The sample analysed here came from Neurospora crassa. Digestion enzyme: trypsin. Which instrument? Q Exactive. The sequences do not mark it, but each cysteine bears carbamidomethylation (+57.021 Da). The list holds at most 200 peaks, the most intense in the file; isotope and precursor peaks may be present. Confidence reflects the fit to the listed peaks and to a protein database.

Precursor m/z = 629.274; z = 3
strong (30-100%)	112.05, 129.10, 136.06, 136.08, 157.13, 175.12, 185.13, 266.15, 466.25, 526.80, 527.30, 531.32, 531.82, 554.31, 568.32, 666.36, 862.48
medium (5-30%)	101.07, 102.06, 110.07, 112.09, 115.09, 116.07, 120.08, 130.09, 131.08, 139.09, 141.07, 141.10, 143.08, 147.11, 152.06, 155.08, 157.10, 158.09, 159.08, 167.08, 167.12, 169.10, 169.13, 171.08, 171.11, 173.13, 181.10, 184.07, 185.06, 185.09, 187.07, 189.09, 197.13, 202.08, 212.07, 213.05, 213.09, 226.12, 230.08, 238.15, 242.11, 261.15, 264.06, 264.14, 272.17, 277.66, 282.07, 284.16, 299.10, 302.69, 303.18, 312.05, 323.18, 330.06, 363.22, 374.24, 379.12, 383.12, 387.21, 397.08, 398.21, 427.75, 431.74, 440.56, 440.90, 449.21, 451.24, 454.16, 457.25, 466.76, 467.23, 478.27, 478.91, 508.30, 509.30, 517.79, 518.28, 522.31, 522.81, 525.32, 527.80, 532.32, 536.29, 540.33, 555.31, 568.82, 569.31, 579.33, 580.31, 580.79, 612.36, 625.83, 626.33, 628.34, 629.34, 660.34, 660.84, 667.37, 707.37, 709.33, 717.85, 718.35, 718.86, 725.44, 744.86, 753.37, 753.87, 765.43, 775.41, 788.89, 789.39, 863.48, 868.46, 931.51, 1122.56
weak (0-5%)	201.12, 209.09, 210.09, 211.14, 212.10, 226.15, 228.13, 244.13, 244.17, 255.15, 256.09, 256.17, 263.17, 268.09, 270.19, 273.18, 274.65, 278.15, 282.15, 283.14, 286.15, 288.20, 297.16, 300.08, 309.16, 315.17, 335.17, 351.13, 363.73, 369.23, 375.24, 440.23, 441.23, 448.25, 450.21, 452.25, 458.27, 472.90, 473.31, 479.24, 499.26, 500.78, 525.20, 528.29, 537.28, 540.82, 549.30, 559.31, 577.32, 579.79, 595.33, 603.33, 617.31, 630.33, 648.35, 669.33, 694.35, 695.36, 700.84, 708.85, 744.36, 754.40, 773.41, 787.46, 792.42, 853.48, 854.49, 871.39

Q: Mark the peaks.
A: 102.06 = imm E; 112.09 = imm R-NH3; 157.13 = a2; 158.09 = y1-NH3; 167.12 = b2-H2O; 175.12 = y1; 185.13 = b2; 238.15 = b3-H2O; 255.15 = y2-NH3; 256.17 = b3; 263.17 = y4++; 272.17 = y2; 273.18 = y2 isotope; 363.22 = y6++; 363.73 = y6++ isotope; 427.75 = y7++; 441.23 = PTEL internal; 478.27 = y8++; 508.30 = y4-NH3; 517.79 = y9-H2O++; 518.28 = y9-NH3++; 525.32 = y4; 526.80 = y9++; 527.30 = y9++ isotope; 527.80 = y9++ 2nd isotope; 568.32 = y10-H3PO4++; 568.82 = y10-H3PO4++ isotope; 569.31 = y10-H3PO4++ 2nd isotope; 595.33 = y5-NH3; 612.36 = y5; 617.31 = y10++; 625.83 = y11-H3PO4++; 626.33 = y11-H3PO4++ isotope; 709.33 = y12-H3PO4++; 725.44 = y6; 854.49 = y7

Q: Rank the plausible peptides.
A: LAADS[Phospho]DT[Phospho]PTELSPRPR - 99%

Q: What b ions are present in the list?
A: b2 and b3.

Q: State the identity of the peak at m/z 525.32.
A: The ion y4 gives the peak at m/z 525.32; it corresponds to the last 4 residues (PRPR), charge 1+.